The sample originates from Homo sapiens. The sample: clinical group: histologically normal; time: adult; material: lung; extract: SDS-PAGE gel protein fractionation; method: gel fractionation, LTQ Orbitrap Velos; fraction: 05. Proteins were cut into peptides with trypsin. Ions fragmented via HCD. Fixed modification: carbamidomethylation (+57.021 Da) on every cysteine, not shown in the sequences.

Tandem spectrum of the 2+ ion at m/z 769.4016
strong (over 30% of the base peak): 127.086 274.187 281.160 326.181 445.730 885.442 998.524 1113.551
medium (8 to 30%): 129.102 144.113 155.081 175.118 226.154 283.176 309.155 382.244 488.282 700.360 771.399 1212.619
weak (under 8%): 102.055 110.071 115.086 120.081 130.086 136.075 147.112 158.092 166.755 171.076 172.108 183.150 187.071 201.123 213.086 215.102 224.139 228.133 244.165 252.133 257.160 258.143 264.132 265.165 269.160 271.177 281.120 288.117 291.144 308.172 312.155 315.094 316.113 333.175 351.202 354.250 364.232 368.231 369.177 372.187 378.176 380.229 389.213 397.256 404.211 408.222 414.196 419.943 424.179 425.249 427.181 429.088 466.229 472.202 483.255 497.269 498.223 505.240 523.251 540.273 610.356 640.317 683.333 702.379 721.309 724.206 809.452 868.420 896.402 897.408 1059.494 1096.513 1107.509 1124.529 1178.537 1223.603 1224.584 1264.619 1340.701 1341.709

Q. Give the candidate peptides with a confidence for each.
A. (carb)-GPKVDINAPDVDVR
Posterior probability: 98%

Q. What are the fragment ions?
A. 175.118 [y1], 274.187 [y2], 389.213 [y3], 488.282 [y4], 700.360 [y6], 771.399 [y7], 885.442 [y8], 998.524 [y9], 1113.551 [y10], 1212.619 [y11], 326.181 [b3], 425.249 [b4], 540.273 [b5], 1264.619 [b12], 158.092 [y1-NH3], 257.160 [y2-NH3], 372.187 [y3-NH3], 683.333 [y6-NH3], 868.420 [y8-NH3], 308.172 [b3-H2O], 309.155 [b3-NH3], 408.222 [b4-NH3], 523.251 [b5-NH3], 397.256 [a4], 213.086 [int(PD)], 215.102 [int(VD)], 226.154 [int(PK)], 228.133 [int(IN)], 312.155 [int(PDV)], 414.196 [int(DINA)], 427.181 [int(PDVD)]